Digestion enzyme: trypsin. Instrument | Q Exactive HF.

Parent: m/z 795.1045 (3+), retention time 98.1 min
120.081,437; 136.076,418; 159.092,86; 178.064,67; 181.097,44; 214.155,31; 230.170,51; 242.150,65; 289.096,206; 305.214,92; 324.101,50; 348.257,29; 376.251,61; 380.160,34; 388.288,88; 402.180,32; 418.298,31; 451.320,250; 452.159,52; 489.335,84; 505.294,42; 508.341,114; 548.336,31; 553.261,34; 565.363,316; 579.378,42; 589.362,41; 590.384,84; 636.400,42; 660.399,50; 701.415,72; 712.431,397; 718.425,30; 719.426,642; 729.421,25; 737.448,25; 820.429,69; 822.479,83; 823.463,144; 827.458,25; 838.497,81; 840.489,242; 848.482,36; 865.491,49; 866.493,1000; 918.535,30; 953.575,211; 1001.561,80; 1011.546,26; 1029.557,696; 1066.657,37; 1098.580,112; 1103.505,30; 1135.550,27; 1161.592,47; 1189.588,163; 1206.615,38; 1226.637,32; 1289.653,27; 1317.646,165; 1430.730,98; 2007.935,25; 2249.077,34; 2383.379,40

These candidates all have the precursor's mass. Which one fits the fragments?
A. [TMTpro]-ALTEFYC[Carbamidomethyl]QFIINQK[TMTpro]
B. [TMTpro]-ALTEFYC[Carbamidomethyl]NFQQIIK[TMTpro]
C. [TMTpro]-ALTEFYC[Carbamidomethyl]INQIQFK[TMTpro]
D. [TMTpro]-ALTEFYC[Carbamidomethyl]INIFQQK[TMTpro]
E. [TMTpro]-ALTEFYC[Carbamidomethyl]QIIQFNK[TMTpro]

E
Looking at matched b and y ions, we get 11 for A, 8 for B, 8 for C, 9 for D and 15 for E.

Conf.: 99%
Identified fragments: 120.08: imm. F, 136.08: imm. Y, 214.16: int. QI-CO, 242.15: int. QI, 289.10: int. C[Carbamidomethyl]Q, 305.21: tag ion, 324.10: int. YC[Carbamidomethyl], 348.26: a(1), 376.25: b(1), 402.18: int. C[Carbamidomethyl]QI, 451.32: y(1), 452.16: int. YC[Carbamidomethyl]Q, 489.34: b(2), 548.34: y(2)-NH3, 565.36: y(2), 590.38: b(3), 701.42: b(4)-H2O, 712.43: y(3), 719.43: b(4), 822.48: y(4)-H2O, 823.46: y(4)-NH3, 838.50: a(5), 840.49: y(4), 848.48: b(5)-H2O, 866.49: b(5), 953.58: y(5), 1001.56: a(6), 1011.55: b(6)-H2O, 1029.56: b(6), 1066.66: y(6), 1161.59: a(7), 1189.59: b(7), 1289.65: a(8), 1317.65: b(8), 1430.73: b(9)